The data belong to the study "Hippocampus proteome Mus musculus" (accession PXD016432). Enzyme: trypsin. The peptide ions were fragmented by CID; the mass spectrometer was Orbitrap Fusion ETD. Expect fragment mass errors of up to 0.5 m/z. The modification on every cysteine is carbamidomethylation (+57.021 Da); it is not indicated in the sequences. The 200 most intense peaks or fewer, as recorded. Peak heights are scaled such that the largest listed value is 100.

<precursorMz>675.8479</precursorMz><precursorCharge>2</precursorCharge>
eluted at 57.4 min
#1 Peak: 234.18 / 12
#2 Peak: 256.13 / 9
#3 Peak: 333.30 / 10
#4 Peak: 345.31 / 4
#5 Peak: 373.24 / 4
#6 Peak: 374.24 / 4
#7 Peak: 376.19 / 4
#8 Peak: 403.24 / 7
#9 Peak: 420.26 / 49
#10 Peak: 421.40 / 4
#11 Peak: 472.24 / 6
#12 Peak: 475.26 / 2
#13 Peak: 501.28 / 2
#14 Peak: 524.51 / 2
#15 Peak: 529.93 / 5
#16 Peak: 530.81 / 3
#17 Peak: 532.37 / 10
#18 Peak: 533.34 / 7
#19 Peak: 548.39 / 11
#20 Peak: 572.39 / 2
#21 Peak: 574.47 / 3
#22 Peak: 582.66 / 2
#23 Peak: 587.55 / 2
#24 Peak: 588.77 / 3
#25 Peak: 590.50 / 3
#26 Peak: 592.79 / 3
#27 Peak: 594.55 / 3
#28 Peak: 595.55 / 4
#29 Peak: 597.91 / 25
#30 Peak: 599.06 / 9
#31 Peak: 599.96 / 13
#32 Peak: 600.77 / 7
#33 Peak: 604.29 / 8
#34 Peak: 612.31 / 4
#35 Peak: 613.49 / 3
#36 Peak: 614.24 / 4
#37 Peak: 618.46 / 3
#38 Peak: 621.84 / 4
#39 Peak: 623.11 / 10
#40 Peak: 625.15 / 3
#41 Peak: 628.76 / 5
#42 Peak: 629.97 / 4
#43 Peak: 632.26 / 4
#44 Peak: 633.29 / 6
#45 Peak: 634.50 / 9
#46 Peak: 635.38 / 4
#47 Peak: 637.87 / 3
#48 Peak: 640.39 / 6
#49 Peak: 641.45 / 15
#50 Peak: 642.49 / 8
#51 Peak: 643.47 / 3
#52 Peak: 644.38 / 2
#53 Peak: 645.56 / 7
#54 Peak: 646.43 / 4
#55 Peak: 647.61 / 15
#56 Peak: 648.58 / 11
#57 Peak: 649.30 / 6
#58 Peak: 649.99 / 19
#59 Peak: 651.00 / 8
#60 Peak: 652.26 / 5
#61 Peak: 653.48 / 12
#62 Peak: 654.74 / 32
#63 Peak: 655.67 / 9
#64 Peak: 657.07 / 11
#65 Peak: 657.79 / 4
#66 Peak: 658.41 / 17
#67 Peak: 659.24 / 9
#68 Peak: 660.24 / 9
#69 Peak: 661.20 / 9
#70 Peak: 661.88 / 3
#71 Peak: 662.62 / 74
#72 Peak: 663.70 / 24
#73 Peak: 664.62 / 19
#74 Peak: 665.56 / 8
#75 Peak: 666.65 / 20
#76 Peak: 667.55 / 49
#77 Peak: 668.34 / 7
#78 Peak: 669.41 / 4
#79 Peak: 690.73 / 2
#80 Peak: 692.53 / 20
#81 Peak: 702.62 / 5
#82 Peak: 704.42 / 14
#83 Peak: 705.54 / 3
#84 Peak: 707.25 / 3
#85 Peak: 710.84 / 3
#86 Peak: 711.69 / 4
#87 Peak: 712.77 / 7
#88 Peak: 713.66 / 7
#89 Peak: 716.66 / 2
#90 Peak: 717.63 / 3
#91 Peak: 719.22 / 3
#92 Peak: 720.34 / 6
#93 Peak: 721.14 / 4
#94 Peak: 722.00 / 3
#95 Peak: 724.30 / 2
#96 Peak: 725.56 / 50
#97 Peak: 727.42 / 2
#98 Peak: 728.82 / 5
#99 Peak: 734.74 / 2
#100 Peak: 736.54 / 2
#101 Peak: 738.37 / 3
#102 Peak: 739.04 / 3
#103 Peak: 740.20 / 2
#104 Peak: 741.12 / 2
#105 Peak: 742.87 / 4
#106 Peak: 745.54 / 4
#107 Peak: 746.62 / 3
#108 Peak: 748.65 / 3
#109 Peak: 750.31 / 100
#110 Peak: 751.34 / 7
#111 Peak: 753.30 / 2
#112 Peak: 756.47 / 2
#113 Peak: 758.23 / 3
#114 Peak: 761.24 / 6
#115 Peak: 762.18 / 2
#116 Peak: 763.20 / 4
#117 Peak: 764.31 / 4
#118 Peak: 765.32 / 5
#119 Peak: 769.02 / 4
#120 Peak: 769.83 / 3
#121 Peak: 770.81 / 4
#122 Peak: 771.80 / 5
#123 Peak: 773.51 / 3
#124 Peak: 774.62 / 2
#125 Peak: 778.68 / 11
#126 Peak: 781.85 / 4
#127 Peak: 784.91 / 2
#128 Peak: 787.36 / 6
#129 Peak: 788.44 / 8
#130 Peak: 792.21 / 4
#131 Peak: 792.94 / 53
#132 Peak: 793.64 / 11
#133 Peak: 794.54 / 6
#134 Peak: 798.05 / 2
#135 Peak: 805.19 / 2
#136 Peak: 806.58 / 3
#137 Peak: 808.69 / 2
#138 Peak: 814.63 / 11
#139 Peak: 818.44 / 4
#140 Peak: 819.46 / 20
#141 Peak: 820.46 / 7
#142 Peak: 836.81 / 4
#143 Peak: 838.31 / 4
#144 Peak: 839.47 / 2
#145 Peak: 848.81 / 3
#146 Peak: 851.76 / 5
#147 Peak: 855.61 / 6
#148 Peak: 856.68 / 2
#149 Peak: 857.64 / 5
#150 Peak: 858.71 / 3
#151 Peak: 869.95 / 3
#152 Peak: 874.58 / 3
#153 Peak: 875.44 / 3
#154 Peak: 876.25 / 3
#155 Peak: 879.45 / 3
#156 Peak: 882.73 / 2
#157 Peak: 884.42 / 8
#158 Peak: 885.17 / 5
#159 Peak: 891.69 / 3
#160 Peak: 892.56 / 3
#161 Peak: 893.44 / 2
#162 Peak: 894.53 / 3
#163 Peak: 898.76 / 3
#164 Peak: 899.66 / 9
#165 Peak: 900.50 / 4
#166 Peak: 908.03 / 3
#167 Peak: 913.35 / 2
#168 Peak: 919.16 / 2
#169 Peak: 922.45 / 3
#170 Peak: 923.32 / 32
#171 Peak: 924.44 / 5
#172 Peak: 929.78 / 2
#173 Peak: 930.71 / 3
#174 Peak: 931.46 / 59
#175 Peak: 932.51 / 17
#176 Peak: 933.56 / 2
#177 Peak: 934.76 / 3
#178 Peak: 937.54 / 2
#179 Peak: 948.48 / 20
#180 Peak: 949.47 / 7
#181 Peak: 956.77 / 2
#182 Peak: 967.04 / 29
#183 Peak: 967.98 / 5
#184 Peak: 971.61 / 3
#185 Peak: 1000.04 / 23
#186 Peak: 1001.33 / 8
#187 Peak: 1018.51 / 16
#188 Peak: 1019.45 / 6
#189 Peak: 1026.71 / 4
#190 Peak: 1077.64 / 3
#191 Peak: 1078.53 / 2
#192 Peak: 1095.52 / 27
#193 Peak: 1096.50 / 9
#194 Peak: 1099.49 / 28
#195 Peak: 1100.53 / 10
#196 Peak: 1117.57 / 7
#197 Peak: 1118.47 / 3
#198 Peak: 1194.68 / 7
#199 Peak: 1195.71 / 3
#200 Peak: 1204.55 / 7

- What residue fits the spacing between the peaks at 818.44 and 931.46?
  Difference 113.02, in line with leucine or isoleucine (L/I) (residue mass 113.08).

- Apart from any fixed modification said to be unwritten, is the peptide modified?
  Yes. Mods: carbamylation on the N-terminus.

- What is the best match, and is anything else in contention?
  [+43.0058]-IVFEDGNISVSK
Match probability: 0.90

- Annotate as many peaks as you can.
  b8: 931.46
y4: 420.26
b10-H2O: 1099.49
y10: 1095.52
y11^2: 597.91
y9: 948.48
y8: 819.46
b8+i: 932.51
b9: 1018.51
y7: 704.42
y2: 234.18
y10^2: 548.39
y3: 333.30
b4: 532.37
y10+i: 1096.50
b2: 256.13
b10: 1117.57
y8+i: 820.46
b11: 1204.55
y9+i: 949.47
b9+i: 1019.45
y4+i: 421.40
b7: 818.44
y7+i: 705.54
b10+i: 1118.47